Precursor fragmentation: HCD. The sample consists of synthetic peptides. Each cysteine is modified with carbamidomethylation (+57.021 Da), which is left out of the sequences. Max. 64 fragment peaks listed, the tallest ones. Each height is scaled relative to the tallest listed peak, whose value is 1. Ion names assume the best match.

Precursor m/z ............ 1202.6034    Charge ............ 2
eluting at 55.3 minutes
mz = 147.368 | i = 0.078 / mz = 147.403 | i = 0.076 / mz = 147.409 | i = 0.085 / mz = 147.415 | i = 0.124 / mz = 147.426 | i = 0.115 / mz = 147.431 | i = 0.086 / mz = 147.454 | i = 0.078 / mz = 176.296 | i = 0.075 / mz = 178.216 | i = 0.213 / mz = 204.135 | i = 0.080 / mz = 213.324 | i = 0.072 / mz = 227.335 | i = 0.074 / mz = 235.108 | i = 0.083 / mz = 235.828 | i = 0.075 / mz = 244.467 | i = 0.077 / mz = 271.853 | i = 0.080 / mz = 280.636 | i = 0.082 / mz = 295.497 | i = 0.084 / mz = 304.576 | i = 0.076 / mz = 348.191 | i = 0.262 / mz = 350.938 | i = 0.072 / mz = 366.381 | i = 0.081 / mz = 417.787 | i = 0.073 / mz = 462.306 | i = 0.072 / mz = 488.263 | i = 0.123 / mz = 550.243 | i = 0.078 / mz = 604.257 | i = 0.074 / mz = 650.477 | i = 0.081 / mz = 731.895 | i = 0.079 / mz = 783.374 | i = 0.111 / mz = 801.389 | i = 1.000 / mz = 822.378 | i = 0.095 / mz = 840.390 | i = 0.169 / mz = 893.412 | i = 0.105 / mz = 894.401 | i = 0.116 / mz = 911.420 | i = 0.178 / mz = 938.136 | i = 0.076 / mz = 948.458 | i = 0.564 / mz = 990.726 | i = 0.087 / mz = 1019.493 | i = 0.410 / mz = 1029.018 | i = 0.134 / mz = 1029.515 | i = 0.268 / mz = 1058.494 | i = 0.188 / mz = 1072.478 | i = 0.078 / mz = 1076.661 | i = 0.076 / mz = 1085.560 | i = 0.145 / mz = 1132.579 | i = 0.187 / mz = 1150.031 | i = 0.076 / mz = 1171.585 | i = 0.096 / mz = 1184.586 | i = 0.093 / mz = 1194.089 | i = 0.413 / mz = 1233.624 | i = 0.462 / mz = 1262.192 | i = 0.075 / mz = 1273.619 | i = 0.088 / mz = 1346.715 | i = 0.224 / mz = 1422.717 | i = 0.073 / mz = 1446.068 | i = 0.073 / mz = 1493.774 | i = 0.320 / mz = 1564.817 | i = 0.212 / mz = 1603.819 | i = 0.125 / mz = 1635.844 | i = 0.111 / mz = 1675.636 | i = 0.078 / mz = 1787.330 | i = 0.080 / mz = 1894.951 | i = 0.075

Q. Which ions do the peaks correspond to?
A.
  204.135 y2 +GK
  488.263 y4 +HF
  801.389 y7 +PSE
  948.458 y8 +F
  1019.493 y9 +A
  1132.579 y10 +L
  1233.624 y11 +T
  1346.715 y12 +L
  1493.774 y13 +F
  1564.817 y14 +A
  1635.844 y15 +A
  1029.018 y19^2
  1085.560 y20^2 +L
  235.108 b2 +SF
  348.191 b3 +L
  840.390 b8
  911.420 b9 +A
  1058.494 b10 +F
  1171.585 b11 +L
  1603.819 b15
  783.374 y7-H2O
  822.378 b8-H2O
  893.412 b9-H2O
  894.401 b9-NH3
  1194.089 parent-NH3^2
  1029.515 y19^2 13C

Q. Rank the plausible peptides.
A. {"SFLYGSNAAFLTLAFPSEHFGK": "99%"}